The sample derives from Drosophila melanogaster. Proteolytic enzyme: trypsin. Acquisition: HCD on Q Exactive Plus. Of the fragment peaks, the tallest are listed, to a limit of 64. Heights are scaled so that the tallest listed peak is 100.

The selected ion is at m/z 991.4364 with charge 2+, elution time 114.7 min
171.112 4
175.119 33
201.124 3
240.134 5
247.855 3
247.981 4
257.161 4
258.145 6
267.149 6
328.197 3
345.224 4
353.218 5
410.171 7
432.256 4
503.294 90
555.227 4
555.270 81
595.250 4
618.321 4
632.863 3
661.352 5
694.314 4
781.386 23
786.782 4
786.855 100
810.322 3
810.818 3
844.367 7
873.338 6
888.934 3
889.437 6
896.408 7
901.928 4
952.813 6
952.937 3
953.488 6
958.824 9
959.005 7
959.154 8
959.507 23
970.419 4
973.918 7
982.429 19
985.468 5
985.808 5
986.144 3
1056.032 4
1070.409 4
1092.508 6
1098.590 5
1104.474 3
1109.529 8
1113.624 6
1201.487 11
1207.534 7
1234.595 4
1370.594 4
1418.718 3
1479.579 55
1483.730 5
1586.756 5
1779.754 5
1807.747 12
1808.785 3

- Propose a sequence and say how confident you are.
  FFDANYDGRDYDASAVR
Match probability: 99%
Other candidates: -

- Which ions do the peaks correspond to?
  175.12 y1
345.22 y3
432.26 y4
503.29 y5
618.32 y6
781.39 y7
896.41 y8
1109.53 y10
555.27 y10(2+)
694.31 y12(2+)
786.86 y14(2+)
844.37 y15(2+)
410.17 b3
595.25 b5
873.34 b7
1201.49 b10
1479.58 b12
1807.75 b16
257.16 y2-NH3
328.20 y3-NH3
1092.51 y10-NH3
1207.53 y11-NH3
1370.59 y12-NH3
810.32 b14-H2O(2+)
810.82 b14-NH3(2+)
267.15 a2
1779.75 a16
982.43 precursor-H2O(2+)
171.11 int(AV)
240.13 int(SAV-H2O)
258.15 int(SAV)

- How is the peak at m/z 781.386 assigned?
  The identity of the m/z 781.386 peak is y7: the last 7 residues (YDASAVR), charge 1+.

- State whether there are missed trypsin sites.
  After R9; 1 in total.